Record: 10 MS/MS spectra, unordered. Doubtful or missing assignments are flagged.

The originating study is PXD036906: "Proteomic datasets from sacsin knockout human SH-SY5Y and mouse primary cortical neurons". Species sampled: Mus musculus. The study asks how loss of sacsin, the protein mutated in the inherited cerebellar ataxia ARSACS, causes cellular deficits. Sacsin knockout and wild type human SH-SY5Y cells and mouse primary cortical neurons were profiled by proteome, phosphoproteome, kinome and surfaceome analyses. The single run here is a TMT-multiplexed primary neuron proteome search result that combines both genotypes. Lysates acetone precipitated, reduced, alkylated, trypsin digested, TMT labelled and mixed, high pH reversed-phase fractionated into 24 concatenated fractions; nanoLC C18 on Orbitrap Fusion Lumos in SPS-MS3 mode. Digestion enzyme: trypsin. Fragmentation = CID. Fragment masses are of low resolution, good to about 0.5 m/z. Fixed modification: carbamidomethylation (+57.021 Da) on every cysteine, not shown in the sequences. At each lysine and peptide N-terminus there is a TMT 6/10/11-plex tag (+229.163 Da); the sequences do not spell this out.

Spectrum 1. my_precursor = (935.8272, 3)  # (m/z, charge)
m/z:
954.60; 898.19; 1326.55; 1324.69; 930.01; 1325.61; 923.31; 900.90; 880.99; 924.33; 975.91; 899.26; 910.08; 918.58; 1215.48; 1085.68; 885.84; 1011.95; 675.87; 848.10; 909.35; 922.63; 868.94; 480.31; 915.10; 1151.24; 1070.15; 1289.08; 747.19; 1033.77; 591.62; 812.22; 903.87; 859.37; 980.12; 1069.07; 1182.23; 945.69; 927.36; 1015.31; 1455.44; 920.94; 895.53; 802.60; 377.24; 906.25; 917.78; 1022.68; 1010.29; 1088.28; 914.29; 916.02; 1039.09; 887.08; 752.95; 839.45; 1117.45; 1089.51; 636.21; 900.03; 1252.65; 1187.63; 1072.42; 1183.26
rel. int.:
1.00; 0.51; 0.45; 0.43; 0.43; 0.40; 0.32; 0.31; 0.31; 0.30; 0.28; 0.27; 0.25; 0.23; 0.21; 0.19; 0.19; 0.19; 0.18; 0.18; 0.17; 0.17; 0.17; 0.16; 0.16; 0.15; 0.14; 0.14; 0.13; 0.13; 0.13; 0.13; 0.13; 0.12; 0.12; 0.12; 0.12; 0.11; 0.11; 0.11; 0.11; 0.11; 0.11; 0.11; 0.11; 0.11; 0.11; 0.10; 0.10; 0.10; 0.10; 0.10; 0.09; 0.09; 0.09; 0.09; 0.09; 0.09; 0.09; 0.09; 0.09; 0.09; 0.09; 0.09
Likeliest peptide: FQMFDGNISGEYVELVTNRK (confidence 0.99)
Molecular formula: C120[13C]8H199N29[15N]2O37S; Calculated monoisotopic mass: 2804.4573 Da; Bond coverage: 11 of 19; Protein: Activator of 90 kDa heat shock protein ATPase homolog 2 (Ahsa2, Q8N9S3)
Peak identities:
* 377.24 = b1
* 480.31 = y6^2
* 636.21 = b3
* 675.87 = y9^2
* 859.37 = b13^2
* 868.94 = y13^2
* 898.19 = b5
* 899.26 = b5 M+1
* 915.10 = b14-H2O^2
* 930.01 = parent-H2O^3
* 954.60 = y15^2
* 1011.95 = y16^2
* 1085.68 = y17^2
* 1151.24 = y18^2
* 1187.63 = y8
* 1215.48 = y19^2 or b19^2
* 1252.65 = b9-NH3
* 1326.55 = b10

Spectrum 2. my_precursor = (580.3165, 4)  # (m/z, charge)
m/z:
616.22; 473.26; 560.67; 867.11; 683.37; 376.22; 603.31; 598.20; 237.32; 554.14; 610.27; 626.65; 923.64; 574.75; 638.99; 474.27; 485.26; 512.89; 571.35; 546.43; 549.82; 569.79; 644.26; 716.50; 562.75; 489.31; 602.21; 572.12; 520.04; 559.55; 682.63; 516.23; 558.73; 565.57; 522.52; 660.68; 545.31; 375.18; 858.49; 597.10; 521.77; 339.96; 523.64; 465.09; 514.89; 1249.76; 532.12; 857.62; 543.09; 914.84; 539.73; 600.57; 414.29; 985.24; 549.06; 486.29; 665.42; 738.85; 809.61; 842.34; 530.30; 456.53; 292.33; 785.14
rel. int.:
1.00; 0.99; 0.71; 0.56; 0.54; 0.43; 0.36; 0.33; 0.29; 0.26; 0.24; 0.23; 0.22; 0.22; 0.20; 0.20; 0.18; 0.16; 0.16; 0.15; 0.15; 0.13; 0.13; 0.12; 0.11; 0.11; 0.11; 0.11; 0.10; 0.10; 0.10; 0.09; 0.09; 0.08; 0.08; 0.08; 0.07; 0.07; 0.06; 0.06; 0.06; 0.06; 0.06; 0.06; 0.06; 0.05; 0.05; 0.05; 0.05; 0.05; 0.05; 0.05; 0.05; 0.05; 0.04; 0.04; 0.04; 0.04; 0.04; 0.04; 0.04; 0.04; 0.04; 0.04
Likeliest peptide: AIAPPYSLCQTGEDLPK (confidence 0.90)
Molecular formula: C98[13C]8H170N22[15N]2O31S; Calculated monoisotopic mass: 2317.2394 Da; Bond coverage: 10 of 16; Protein: OTU domain-containing protein 4 (Otud4, B2RRE7)
Peak identities:
* 237.32 = y2^2
* 376.22 = y1
* 414.29 = b2
* 473.26 = y2
* 474.27 = y2 M+1
* 485.26 = b3
* 486.29 = b3 M+1
* 512.89 = b8-H2O^2
* 521.77 = b8^2
* 549.82 = y8-H2O^2
* 558.73 = y8^2
* 602.21 = b9^2
* 638.99 = y9^2
* 683.37 = y4-H2O
* 716.50 = b11^2
* 738.85 = y11^2
* 809.61 = b13^2
* 842.34 = b6
* 867.11 = b14^2
* 923.64 = b15^2

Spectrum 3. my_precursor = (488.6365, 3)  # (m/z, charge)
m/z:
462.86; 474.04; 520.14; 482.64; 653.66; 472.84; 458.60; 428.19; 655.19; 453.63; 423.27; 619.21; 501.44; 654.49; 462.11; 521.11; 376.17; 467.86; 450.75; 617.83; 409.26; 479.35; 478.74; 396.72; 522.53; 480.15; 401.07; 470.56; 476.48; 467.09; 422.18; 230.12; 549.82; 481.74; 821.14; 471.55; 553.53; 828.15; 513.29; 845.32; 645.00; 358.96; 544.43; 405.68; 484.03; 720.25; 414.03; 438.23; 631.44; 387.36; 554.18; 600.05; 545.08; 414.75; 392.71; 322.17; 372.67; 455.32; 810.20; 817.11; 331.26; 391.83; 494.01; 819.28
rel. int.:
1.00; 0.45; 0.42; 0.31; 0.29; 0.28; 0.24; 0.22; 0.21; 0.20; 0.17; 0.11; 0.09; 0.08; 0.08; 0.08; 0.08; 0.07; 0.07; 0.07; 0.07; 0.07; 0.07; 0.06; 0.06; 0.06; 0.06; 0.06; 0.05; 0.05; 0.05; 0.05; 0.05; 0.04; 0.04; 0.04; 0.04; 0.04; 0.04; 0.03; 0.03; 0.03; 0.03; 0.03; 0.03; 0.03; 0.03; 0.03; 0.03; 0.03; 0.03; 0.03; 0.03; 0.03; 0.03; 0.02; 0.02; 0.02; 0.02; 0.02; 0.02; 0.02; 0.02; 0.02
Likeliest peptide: RLGSTTVGSK (confidence 0.99)
Molecular formula: C57[13C]8H116N16[15N]2O19; Calculated monoisotopic mass: 1462.8873 Da; Bond coverage: 5 of 9; Protein: Serine/threonine-protein kinase MARK1 (Mark1, Q8VHJ5)
Peak identities:
* 376.17 = y1
* 423.27 = b6^2
* 462.86 = y2
* 472.84 = b7^2
* 474.04 = y8-H2O^2
* 482.64 = parent-H2O^3
* 501.44 = b8^2
* 520.14 = y3
* 521.11 = y3 M+1
* 619.21 = y4
* 720.25 = y5
* 845.32 = b6

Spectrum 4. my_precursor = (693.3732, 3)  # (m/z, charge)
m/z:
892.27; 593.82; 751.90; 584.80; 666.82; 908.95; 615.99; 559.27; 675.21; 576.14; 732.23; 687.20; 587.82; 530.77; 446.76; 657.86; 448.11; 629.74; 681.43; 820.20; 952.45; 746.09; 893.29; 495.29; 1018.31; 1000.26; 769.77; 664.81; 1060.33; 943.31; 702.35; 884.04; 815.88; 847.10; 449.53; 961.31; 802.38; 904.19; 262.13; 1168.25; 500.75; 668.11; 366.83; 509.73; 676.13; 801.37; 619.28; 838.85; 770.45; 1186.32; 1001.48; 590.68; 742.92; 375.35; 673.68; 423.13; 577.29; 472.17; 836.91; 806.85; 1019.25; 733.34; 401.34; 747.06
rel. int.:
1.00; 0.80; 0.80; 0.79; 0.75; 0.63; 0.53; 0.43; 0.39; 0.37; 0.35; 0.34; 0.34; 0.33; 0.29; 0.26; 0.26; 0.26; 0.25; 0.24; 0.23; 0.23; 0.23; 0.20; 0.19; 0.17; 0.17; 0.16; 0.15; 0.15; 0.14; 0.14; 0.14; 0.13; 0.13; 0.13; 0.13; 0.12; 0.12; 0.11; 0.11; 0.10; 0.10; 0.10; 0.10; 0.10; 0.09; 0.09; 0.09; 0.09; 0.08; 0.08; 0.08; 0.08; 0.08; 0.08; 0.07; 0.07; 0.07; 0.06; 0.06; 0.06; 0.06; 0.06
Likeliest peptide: LLYLCPAGGGTAVQWSR (confidence 0.99)
Molecular formula: C91[13C]4H149N24[15N]O25S; Calculated monoisotopic mass: 2077.0982 Da; Bond coverage: 13 of 16; Protein: Immunoglobulin superfamily containing leucine-rich repeat protein 2 (Islr2, Q5RKR3)
Peak identities:
* 262.13 = y2
* 448.11 = y3
* 472.17 = y9-H2O^2
* 500.75 = y10-H2O^2
* 509.73 = y10^2
* 530.77 = b7^2
* 559.27 = b8^2
* 576.14 = y4
* 577.29 = y4 M+1
* 587.82 = b9^2
* 593.82 = y12^2
* 615.99 = b10^2
* 619.28 = b3
* 657.86 = b11-H2O^2
* 664.81 = y13-H2O^2
* 666.82 = b11^2
* 673.68 = y13^2
* 675.21 = y5
* 676.13 = y5 M+1
* 687.20 = parent-H2O^3
* 702.35 = b12^2
* 732.23 = b4
* 733.34 = b4 M+1
* 742.92 = b13-H2O^2
* 746.09 = y6
* 747.06 = y6 M+1
* 751.90 = b13^2
* 806.85 = b14-H2O^2
* 815.88 = b14^2
* 847.10 = y7
* 892.27 = b5
* 893.29 = b5 M+1
* 904.19 = y8
* 908.95 = b15^2
* 943.31 = b16-H2O^2 or y9-H2O
* 952.45 = b16^2
* 961.31 = y9
* 1018.31 = y10
* 1019.25 = y10 M+1
* 1060.33 = b7
* 1186.32 = y12

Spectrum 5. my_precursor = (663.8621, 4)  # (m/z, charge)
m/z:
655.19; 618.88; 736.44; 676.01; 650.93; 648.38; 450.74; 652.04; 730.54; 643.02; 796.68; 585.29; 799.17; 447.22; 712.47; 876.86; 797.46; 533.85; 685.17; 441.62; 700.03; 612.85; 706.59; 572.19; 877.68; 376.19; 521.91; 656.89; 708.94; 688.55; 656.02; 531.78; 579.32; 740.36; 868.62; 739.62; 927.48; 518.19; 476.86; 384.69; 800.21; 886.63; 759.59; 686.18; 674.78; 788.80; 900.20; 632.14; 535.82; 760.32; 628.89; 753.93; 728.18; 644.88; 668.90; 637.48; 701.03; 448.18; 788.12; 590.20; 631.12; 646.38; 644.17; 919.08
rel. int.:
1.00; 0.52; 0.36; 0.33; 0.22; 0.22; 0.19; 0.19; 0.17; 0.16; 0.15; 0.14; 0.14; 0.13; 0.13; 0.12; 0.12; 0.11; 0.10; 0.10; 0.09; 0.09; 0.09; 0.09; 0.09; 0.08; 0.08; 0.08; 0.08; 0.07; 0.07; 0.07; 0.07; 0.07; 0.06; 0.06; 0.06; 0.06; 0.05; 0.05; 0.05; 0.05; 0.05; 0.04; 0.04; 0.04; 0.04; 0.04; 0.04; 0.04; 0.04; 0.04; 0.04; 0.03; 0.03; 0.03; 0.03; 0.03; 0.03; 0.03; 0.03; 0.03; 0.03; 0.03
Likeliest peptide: GGIDINTCNQNGLNALHLAAK (confidence 0.99)
Molecular formula: C107[13C]8H192N32[15N]2O35S; Calculated monoisotopic mass: 2651.4219 Da; Bond coverage: 11 of 20; Protein: Ankyrin-2 (Ank2, Q8C8R3)
Peak identities:
* 376.19 = y1
* 447.22 = y2
* 448.18 = y2 M+1
* 518.19 = y3
* 533.85 = y8^2
* 572.19 = b4
* 618.88 = y10^2
* 676.01 = y11^2
* 685.17 = b5
* 686.18 = b5 M+1
* 796.68 = y13^2
* 799.17 = b6
* 800.21 = b6 M+1
* 876.86 = y14^2
* 927.48 = y15^2

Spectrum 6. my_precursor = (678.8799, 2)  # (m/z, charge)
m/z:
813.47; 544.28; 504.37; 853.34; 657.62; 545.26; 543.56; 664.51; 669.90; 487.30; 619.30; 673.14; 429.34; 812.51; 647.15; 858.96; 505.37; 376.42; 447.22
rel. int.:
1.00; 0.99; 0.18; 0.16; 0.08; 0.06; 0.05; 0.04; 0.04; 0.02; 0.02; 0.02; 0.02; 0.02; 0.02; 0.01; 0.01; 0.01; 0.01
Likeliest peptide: AGADPPDQK (confidence 0.99)
Molecular formula: C53[13C]8H99N13[15N]2O19; Calculated monoisotopic mass: 1355.7451 Da; Bond coverage: 2 of 8; Protein: Transmembrane protein 178A (Tmem178a, Q9CZ16)
Peak identities:
* 487.30 = y2-NH3
* 504.37 = y2
* 505.37 = y2 M+1
* 544.28 = b4
* 545.26 = b4 M+1
* 669.90 = parent-H2O^2
* 813.47 = y5
* 853.34 = b7

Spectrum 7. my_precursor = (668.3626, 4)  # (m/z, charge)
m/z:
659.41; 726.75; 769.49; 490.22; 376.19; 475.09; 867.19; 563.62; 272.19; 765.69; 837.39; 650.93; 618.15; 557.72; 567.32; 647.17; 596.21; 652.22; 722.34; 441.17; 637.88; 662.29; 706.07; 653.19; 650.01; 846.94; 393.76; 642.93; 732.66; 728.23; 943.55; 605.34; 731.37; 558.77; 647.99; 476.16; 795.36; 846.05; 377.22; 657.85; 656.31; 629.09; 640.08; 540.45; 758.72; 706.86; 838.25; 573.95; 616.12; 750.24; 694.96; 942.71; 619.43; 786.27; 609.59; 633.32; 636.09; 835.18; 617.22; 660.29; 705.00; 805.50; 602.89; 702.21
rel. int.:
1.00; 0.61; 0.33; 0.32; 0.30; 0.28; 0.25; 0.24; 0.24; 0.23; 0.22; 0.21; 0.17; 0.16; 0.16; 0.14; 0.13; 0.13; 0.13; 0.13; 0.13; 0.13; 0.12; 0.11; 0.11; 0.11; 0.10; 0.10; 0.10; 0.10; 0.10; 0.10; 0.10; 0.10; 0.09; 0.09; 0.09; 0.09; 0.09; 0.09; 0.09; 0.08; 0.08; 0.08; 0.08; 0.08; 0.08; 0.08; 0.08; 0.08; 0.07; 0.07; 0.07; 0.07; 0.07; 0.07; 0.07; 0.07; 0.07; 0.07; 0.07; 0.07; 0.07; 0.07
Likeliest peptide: FVCMLVTEDNVFEAPTLVK (confidence 0.99)
Molecular formula: C116[13C]8H198N24[15N]2O34S2; Calculated monoisotopic mass: 2669.4214 Da; Bond coverage: 4 of 18; Protein: CD166 antigen (Alcam, Q61490)
Peak identities:
* 376.19 = y1
* 490.22 = b6^2
* 731.37 = y11^2
* 769.49 = b11^2
* 846.94 = y13^2

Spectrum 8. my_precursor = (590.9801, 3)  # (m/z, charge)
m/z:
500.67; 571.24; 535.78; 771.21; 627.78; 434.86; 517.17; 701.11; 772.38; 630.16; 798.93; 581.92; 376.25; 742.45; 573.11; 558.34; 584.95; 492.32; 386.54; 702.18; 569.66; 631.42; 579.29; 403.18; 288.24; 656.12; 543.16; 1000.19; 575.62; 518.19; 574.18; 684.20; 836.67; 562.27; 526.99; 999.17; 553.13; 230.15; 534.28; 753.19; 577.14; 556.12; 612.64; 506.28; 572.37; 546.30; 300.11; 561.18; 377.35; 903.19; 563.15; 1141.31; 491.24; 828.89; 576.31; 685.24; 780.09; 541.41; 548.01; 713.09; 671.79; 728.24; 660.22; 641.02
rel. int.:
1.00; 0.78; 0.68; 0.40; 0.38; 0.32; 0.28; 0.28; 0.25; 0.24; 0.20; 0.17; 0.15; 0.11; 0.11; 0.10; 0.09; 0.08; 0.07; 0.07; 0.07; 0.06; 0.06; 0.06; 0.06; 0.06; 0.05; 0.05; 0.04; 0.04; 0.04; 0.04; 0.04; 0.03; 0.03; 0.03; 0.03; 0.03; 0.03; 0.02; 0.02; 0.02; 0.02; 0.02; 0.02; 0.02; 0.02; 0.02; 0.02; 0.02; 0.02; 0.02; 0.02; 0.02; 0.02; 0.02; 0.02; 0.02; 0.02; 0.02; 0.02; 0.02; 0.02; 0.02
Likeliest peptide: SPELDPMAALNDIR (confidence 0.99)
Molecular formula: C73[13C]4H128N19[15N]O25S; Calculated monoisotopic mass: 1769.9185 Da; Bond coverage: 10 of 13; Protein: N-chimaerin (Chn1, Q91V57)
Peak identities:
* 288.24 = y2
* 403.18 = y3
* 434.86 = b6^2
* 500.67 = y9^2 or b7^2
* 517.17 = y4
* 518.19 = y4 M+1
* 535.78 = b8^2
* 543.16 = b3
* 558.34 = y10^2
* 571.24 = b9^2
* 584.95 = parent-H2O^3
* 627.78 = b10^2
* 630.16 = y5
* 701.11 = y6
* 702.18 = y6 M+1
* 742.45 = b12^2
* 771.21 = b5
* 798.93 = b13^2

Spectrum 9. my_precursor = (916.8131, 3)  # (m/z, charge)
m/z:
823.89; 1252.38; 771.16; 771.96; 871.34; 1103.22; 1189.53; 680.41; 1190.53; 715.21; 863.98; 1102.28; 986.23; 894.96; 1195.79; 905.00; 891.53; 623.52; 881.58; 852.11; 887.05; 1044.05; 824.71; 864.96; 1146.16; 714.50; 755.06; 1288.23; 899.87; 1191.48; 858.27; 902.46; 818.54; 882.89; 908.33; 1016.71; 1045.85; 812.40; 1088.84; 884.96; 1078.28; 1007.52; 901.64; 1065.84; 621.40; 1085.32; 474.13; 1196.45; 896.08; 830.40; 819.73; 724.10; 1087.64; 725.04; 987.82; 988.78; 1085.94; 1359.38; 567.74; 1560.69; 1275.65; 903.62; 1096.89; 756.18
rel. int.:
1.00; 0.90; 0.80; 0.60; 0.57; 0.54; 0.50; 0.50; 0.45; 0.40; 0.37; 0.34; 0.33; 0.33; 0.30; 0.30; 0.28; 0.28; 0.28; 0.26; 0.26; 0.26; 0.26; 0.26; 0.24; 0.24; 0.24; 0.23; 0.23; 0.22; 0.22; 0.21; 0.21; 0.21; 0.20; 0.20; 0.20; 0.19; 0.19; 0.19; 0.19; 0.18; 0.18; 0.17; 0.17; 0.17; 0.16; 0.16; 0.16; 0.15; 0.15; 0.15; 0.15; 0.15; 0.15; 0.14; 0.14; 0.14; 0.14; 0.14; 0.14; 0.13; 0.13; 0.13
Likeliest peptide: NSWLQECVLSLSPTSDLMVIAR (confidence 0.60)
Peak identities:
* 680.41 = b9^2
* 823.89 = b12^2
* 858.27 = b5
* 881.58 = y16^2
* 1102.28 = y10
* 1146.16 = b18^2
* 1189.53 = y11
* 1190.53 = y11 M+1
* 1195.79 = b19^2
* 1252.38 = b20^2

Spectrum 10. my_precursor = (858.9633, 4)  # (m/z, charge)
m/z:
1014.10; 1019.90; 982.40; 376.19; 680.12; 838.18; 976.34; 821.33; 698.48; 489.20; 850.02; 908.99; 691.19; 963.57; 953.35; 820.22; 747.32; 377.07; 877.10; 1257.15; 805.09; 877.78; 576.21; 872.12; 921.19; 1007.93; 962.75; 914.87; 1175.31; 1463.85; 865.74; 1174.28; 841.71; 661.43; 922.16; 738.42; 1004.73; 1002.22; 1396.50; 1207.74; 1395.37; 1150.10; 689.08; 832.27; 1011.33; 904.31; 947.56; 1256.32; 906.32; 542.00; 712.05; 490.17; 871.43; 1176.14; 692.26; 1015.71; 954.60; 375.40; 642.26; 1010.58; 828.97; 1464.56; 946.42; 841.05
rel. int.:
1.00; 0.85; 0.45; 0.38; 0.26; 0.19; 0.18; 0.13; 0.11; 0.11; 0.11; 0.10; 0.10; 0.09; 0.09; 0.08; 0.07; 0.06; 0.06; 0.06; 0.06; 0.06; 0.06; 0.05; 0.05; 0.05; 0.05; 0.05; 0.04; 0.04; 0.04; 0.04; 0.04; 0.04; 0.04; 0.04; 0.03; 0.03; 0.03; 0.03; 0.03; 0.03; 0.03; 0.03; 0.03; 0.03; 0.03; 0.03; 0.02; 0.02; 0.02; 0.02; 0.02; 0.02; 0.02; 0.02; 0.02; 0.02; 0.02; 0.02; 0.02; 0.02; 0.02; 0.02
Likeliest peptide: LPKS(ph)PPYTAFLGNLPYDVTEDSIK (confidence 0.75); else LPKSPPY(ph)TAFLGNLPYDVTEDSIK (confidence 0.20)
The doubt is over which residue is modified.
Protein: Eukaryotic translation initiation factor 4B (Eif4b, Q8BGD9)
Peak identities (best match):
* 376.19 = y1
* 377.07 = y1 M+1
* 489.20 = y2
* 490.17 = y2 M+1
* 576.21 = y3
* 691.19 = y4
* 692.26 = y4 M+1
* 698.48 = b9-H3PO4^2 or y10^2
* 747.32 = b9^2
* 820.22 = y5
* 821.33 = b10^2
* 904.31 = y6-NH3
* 921.19 = y6
* 922.16 = y6 M+1
* 946.42 = b4-H2O
* 1019.90 = b14^2
* 1207.74 = b18-H3PO4^2